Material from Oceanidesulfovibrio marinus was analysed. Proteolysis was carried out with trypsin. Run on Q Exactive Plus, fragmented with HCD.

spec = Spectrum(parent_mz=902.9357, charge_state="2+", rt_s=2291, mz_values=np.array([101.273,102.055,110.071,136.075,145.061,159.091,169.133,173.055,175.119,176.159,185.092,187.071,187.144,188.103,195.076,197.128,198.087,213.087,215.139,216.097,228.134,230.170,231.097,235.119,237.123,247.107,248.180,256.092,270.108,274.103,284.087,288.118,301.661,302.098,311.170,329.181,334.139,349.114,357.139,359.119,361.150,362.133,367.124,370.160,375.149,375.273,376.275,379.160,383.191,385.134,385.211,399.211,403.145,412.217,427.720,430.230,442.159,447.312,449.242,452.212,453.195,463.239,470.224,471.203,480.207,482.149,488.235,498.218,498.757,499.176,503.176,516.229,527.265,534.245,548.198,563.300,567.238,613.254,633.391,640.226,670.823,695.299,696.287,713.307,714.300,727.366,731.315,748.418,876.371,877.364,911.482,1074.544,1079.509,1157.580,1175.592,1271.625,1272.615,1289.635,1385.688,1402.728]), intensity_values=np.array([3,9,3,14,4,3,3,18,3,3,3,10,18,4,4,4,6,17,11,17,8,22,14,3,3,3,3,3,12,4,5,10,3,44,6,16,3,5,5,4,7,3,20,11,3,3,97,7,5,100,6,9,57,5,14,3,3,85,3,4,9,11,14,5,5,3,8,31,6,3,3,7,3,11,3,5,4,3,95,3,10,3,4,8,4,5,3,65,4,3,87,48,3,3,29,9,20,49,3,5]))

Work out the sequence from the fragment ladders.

The precursor m/z of 902.9357 at charge 2+ translates to a neutral mass of 1803.857 Da.

The y ions, taken from the C-terminus, build up from water plus a proton (19.018):
y1 376.275: +357.257 = K(+229.16)
y2 447.312: +71.037 = A
y3 633.391: +186.079 = W
y4 748.418: +115.027 = D
y5 911.482: +163.064 = Y
y6 1074.544: +163.062 = Y
y7 1175.592: +101.048 = T
y8 1289.635: +114.043 = N
y9 1402.728: +113.093 = L/I
Between the last y ion and the whole peptide (MH+): 402.14 = a stretch that the mass alone does not identify

Starting from a proton (1.007), the b series reads from the N-terminus:
b2 173.055: +172.048 = a gap that may be D + G (this step gives no order)
b3 302.098: +129.043 = E
b4 403.145: +101.047 = T
b5 516.229: +113.084 = L/I
b7 731.315: +215.086 = a gap that may be N + T, or Q + S (this step gives no order)

Result: <gap 172.048>ETLNTYYDWAK(+229.16), incomplete where a mass is shown. I and L are not distinguished.

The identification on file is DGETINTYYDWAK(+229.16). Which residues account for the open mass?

DG weighs 172.048, for the gap of 172.048.
The peptide's calculated mass is 1803.852 Da.

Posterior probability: 0.99
Ion assignments:
- 102.055: immonium E
- 136.075: immonium Y
- 145.061: a2
- 159.091: immonium W
- 173.055: b2
- 187.071: int GE
- 187.144: int TI-CO
- 188.103: int NT-CO
- 197.128: int TI-H2O
- 198.087: int NT-H2O
- 213.087: int ET-H2O
- 215.139: int TI
- 216.097: int NT
- 228.134: int IN
- 230.170: intact tag
- 231.097: int ET
- 270.108: int GET-H2O
- 274.103: a3
- 284.087: b3-H2O
- 288.118: int GET
- 302.098: b3
- 311.170: int TIN-H2O
- 329.181: int TIN
- 361.150: int NTY-H2O
- 375.149: a4
- 376.275: y1
- 379.160: int NTY
- 385.134: b4-H2O
- 403.145: b4
- 430.230: int TINT
- 442.159: int YYD
- 447.312: y2
- 488.235: a5
- 498.218: b5-H2O
- 516.229: b5
- 633.391: y3
- 713.307: b7-H2O
- 714.300: b7-NH3
- 731.315: b7
- 748.418: y4
- 876.371: b8-H2O
- 877.364: b8-NH3
- 911.482: y5
- 1074.544: y6
- 1157.580: y7-H2O
- 1175.592: y7
- 1271.625: y8-H2O
- 1272.615: y8-NH3
- 1289.635: y8
- 1385.688: y9-NH3
- 1402.728: y9